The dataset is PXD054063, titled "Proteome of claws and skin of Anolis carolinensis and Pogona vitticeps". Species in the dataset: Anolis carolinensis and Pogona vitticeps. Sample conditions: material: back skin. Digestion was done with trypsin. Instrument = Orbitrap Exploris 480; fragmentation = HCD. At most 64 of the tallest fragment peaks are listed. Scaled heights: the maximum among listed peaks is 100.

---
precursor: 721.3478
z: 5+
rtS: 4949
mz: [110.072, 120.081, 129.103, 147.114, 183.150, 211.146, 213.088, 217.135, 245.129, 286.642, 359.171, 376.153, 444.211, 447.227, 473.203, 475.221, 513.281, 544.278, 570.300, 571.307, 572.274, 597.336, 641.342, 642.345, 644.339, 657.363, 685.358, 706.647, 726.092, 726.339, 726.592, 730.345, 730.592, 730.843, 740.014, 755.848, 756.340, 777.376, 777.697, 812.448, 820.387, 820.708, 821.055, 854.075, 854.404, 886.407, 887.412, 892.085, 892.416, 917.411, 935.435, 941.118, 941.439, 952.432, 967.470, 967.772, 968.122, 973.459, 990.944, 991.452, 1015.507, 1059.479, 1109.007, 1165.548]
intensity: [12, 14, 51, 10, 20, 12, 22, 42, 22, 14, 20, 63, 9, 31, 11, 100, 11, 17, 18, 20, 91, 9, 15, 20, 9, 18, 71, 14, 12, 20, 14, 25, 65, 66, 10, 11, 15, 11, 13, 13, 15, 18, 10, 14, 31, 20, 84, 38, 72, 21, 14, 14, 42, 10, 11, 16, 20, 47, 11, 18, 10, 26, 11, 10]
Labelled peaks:
y1+ +K	147.114
y7+	887.412
y7++	444.211
y8+ +K	1015.507
y12++	755.848
y15++ +HAD	917.411
y16++ +F	990.944
y17++ +H	1059.479
y17+++	706.647
y18++ +V	1109.007
y19++ +L	1165.548
y19+++	777.376
y20+++ +E	820.387
y21+++ +T	854.075
y22+++ +N	892.085
y23+++ +F	941.118
y24+++ +P	973.459
b2+ +PD	213.088
b3+ +Y	376.153
b4+ +V	475.221
b5+ +P	572.274
b6+ +I	685.358
y1-H2O+	129.103
a4+	447.227
a5+	544.278
a6+	657.363
PI-CO internal	183.150
PI internal	211.146
PF-CO internal	217.135
PF internal	245.129
PFN internal	359.171
H immonium	110.072
F immonium	120.081
y21+++ 13C	854.404
y22+++ 13C	892.416
y16++ 13C	991.452
Leading candidate: PDYVPIPFNTELVHFHADYC(cam)TAKPEEQQEK (very strong, 99%)
Chemical formula: C163H236N40O51S
Monoisotopic mass: 3601.6824 Da
Precursor error: +5.6 ppm
Matched intensity: 67%
Bond coverage: 18 of 29
Precursor neutral mass: 3601.703 Da
Termini: one end was not made by the enzyme